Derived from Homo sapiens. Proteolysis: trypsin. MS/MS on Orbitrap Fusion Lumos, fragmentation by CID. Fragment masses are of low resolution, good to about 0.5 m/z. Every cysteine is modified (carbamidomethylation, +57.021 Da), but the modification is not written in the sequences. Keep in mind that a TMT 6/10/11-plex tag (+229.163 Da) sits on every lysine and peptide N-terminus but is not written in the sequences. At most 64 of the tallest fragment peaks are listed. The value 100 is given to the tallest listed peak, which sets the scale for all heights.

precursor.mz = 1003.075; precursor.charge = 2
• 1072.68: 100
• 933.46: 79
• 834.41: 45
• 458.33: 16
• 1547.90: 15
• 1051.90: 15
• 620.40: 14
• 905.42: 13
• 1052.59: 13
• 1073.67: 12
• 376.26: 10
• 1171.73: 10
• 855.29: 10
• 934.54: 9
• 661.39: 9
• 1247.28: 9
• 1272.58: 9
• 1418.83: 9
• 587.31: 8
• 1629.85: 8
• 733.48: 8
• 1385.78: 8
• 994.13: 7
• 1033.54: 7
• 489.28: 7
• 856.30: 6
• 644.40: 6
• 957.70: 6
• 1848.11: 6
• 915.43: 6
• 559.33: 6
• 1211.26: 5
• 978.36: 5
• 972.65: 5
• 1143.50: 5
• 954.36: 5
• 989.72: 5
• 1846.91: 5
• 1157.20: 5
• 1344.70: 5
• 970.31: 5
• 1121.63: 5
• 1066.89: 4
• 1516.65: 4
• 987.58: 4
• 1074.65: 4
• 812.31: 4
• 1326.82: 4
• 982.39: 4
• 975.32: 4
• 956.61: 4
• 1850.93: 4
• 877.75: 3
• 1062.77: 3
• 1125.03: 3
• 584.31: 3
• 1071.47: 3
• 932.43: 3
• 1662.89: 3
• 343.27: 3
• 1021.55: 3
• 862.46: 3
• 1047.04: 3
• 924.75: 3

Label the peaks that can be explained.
{"1072.68": "y7", "933.46": "b6", "834.41": "b5", "458.33": "b2", "1547.90": "y11", "620.40": "y3", "905.42": "a6", "1073.67": "y7 isotope", "376.26": "y1", "1171.73": "y8", "934.54": "b6 isotope", "1272.58": "b9", "1418.83": "y10", "587.31": "b3", "1629.85": "b12", "733.48": "y4", "1385.78": "b10", "994.13": "precursor-H2O++", "489.28": "y2", "644.40": "b4", "957.70": "y6-H2O", "915.43": "b6-H2O", "559.33": "a3", "1143.50": "b8", "1344.70": "y9-NH3", "1516.65": "b11", "1662.89": "y12", "343.27": "b1", "862.46": "y5"}

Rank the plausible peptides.
1. LDEGW(kyn)VPLEIMIK | very likely

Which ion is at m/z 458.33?
The signal at m/z 458.33 is annotated b2: the first 2 residues (LD), charge 1+.